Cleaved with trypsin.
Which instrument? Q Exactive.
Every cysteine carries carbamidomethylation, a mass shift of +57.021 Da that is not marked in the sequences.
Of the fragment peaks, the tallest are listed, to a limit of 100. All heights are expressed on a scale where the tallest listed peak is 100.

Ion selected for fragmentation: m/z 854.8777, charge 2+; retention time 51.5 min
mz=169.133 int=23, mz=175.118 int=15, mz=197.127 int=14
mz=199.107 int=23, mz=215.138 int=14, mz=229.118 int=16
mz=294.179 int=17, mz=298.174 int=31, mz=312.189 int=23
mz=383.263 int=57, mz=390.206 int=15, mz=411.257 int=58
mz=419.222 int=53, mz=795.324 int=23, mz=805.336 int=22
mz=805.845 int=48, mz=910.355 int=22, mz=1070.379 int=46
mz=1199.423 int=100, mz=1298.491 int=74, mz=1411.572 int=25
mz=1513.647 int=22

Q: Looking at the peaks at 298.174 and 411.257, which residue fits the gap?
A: Spacing 113.083 -> leucine or isoleucine (L/I), residue mass 113.084.

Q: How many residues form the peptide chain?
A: 16 residues.

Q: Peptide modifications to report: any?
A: None.

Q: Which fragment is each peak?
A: 419.222 is y_5; 795.324 is y_8 +TCD; 910.355 is y_9 +D; 1070.379 is y_10 +C; 1199.423 is y_11 +E; 1298.491 is y_12 +V; 1411.572 is y_13 +L; 805.336 is y_15++ +PT; 197.127 is b_2 +VP; 298.174 is b_3 +T; 411.257 is b_4 +L; 169.133 is a_2; 383.263 is a_4; 199.107 is int. PT; 215.138 is int. TL; 229.118 is int. VE; 294.179 is int. PTL-H2O; 312.189 is int. PTL

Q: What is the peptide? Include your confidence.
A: VPTLVECDTCDGSGAK, very strong, 99%

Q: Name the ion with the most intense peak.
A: You are looking at y_11 at m/z 1199.423, which corresponds to the last 11 residues (ECDTCDGSGAK), charge 1+.

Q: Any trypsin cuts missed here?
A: Missed cleavages: none.

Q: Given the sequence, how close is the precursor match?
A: Error in ppm: -2.1 (calculated m/z 854.8795).